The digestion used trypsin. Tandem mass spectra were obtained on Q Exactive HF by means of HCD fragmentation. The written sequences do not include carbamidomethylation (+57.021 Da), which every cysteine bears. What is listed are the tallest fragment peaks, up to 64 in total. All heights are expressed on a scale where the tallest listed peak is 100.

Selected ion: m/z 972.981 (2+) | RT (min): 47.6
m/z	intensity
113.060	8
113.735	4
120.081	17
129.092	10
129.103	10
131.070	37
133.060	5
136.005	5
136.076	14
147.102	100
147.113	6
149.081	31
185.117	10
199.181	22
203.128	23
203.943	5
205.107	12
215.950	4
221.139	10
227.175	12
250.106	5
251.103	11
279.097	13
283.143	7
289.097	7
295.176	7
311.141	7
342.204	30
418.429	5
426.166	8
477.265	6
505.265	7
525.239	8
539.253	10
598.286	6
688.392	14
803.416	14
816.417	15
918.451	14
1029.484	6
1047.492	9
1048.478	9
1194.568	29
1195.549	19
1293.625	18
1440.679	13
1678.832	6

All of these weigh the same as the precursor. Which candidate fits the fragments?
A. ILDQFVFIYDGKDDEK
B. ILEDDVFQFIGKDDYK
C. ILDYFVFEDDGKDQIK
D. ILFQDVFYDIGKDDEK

(C)
For the b and y ions, the match counts are 3 for A, 2 for B, 11 for C and 2 for D.

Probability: 0.99
Assigned peaks:
120.08,imm. F
129.10,y1-18
136.08,imm. Y
147.11,y1
199.18,a2
227.18,b2
342.20,b3
426.17,int(DYF)
505.27,b4
688.39,y6
803.42,y7
918.45,y8
1029.48,y9-18
1047.49,y9
1194.57,y10
1293.63,y11
1440.68,y12